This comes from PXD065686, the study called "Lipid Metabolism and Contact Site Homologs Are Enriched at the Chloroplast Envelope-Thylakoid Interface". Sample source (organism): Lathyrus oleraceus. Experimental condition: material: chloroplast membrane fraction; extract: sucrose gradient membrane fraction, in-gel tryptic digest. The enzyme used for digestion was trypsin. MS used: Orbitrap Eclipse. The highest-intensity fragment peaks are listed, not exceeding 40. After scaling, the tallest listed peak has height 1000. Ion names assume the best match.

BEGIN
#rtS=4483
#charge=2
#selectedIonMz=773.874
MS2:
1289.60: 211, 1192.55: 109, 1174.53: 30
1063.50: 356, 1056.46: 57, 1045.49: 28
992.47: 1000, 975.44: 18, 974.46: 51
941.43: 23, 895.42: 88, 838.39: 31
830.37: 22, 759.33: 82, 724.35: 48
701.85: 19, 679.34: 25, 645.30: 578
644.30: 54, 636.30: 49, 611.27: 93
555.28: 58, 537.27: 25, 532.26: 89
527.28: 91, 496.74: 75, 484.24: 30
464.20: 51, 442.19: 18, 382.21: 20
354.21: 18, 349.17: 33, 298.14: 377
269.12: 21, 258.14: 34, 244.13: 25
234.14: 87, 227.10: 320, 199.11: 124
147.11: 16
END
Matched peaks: y1 at 147.11, y2 at 234.14, y3 at 349.17, y4 at 464.20, y5 at 611.27, y6 at 724.35, y7 at 838.39, y8 at 895.42, y9 at 992.47, y9^2 at 496.74, y10 at 1063.50, y10^2 at 532.26, y11 at 1192.55, y12 at 1289.60, y12^2 at 645.30, y13^2 at 701.85, b3 at 258.14, b5 at 484.24, b6 at 555.28, y9-H2O at 974.46, y9-NH3 at 975.44, y10-H2O at 1045.49, y11-H2O at 1174.53, y12-H2O^2 at 636.30, b6-H2O at 537.27, a6 at 527.28, int PE-CO at 199.11, int PE at 227.10, int PGN at 269.12, int PEA at 298.14, int PGNL at 382.21, int PGNLFD at 644.30
Putative peptide: SGLPEAPGNLFDDSK - 99%
Chemical formula: C67H103N17O25
Calculated monoisotopic mass: 1545.7311 Da
Cleavages seen: 13 of 14
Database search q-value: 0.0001
Taxon: Pisum sativum